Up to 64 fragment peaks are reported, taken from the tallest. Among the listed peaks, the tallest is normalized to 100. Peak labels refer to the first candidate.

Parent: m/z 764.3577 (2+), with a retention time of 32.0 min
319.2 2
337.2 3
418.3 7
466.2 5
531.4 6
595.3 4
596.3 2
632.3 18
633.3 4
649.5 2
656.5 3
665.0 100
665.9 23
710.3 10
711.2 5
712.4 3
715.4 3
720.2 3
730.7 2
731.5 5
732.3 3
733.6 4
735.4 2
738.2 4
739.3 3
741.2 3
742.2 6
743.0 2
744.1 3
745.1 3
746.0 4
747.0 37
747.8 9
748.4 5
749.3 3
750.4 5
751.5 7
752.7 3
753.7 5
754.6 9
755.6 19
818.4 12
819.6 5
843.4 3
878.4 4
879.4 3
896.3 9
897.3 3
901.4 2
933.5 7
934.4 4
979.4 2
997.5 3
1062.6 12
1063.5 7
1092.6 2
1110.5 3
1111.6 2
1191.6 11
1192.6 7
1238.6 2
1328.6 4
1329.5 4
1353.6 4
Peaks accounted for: y3 418.3, y4 531.4, y5 632.3, y6 731.5, y7 818.4, y8 933.5, y9 1062.6, y10 1191.6, y11 1328.6, y11++ 665.0, b3 337.2, b4 466.2, b5 595.3, b6 710.3, b8 896.3, b9 997.5, b10 1110.5, b11 1238.6, b12 1353.6, b3-H2O 319.2, b8-H2O 878.4, b9-H2O 979.4, b10-H2O 1092.6, p-H2O++ 755.6, y5 isotope 633.3, b6 isotope 711.2, y6 isotope 732.3, y7 isotope 819.6, b8 isotope 897.3, y8 isotope 934.4, y9 isotope 1063.5, b10 isotope 1111.6, y10 isotope 1192.6, y11 isotope 1329.5
What it could be:
#1 AQHEEDSVTLQDR (prob. 0.99)
PTMs: none
Molecular formula: C61H98N20O26
Calculated monoisotopic mass: 1526.6961 Da
Mass error: +3.1 ppm
Intensity explained: 64%
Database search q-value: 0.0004

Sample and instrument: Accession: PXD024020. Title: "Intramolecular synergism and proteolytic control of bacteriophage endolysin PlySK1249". Species listed for the study: Streptococcus agalactiae FSL S3-026 and Streptococcus dysgalactiae subsp. equisimilis SK1249. The study examines how the multidomain architecture of the Streptococcus dysgalactiae phage endolysin PlySK1249 (amidase, LysM binding and CHAP endopeptidase domains) contributes to lysis and how host cell wall proteases cleave it. LC-MS/MS was used for three purposes: peptidoglycan digests from the full enzyme and truncated constructs, gel bands of proteolysed endolysin, and size-exclusion fractions of a cell wall protein extract, to identify the proteases. The proteins underwent trypsin digestion. Fragments were measured at unit resolution, so match them within 0.5 m/z.